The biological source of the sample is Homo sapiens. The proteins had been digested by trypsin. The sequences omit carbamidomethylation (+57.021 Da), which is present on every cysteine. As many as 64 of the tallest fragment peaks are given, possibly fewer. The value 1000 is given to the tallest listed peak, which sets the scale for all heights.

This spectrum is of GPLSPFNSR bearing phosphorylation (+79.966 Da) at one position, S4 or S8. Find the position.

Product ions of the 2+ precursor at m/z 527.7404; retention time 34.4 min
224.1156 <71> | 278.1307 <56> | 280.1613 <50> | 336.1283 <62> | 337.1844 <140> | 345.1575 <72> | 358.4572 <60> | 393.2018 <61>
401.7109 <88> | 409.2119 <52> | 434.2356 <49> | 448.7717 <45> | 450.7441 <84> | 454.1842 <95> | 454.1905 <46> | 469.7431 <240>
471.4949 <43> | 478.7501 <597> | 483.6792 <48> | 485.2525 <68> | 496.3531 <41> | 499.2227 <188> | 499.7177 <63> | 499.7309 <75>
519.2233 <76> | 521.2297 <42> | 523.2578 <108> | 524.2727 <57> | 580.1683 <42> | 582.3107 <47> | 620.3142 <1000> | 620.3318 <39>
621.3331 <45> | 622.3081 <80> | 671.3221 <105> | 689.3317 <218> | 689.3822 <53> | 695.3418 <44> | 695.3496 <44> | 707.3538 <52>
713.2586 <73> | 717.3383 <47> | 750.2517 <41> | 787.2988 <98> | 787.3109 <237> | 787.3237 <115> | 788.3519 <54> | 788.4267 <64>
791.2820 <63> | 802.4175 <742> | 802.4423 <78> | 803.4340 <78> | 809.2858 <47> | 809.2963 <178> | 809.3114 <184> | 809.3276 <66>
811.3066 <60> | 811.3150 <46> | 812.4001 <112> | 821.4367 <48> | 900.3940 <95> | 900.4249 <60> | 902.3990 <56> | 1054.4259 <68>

The site is S4: GPLS[+79.9663]PFNSR. Supporting ion data: y4 at 523.2578 and y5 at 620.3142. Fit: S4, not S8.

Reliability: 0.99
Matched peaks: 337.1844 b4-H3PO4; 401.7109 y7-H3PO4++; 434.2356 b5-H3PO4; 478.7501 prec-H3PO4++; 499.2227 y8++; 519.2233 prec-NH3++; 523.2578 y4; 620.3142 y5; 689.3317 y6-H3PO4; 695.3496 b7-H3PO4; 787.3109 y6; 802.4175 y7-H3PO4; 900.3940 y7